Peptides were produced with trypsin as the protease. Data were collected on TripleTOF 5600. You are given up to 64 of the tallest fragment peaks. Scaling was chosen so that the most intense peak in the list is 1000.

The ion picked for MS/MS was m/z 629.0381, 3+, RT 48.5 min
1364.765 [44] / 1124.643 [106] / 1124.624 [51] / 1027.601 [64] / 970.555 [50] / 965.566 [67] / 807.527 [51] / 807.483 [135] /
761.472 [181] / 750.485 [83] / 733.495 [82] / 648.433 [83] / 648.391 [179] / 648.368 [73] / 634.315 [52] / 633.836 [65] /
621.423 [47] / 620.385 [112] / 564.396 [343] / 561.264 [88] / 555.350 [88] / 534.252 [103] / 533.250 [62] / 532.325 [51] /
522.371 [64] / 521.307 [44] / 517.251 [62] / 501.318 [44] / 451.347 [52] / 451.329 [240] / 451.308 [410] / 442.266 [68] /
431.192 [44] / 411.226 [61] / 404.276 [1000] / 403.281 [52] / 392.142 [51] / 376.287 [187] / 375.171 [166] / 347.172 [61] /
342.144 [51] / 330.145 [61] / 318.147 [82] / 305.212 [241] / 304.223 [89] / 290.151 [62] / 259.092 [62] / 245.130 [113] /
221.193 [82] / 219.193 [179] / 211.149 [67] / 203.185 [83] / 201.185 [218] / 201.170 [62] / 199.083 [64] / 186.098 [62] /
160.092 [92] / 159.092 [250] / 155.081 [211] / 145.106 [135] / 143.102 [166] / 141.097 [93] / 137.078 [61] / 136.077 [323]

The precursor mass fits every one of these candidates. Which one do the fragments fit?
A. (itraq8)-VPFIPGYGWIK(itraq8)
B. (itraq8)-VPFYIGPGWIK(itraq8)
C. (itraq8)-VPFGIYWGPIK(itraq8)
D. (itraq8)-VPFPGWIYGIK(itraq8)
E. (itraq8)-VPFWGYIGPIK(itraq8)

(itraq8)-VPFIPGYGWIK(itraq8), candidate A. Matches (b and y ions) = 8 for A, 4 for B, 3 for C, 4 for D and 3 for E.

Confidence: 99%
Fragment assignments: 136.077 immonium Y; 137.078 immonium Y 13C; 159.092 immonium W; 305.212 tag ion; 376.287 a1; 404.276 b1; 451.308 y1; 564.396 y2; 648.391 b3; 750.485 y3; 761.472 b4; 807.483 y4; 970.555 y5; 1027.601 y6; 1124.643 y7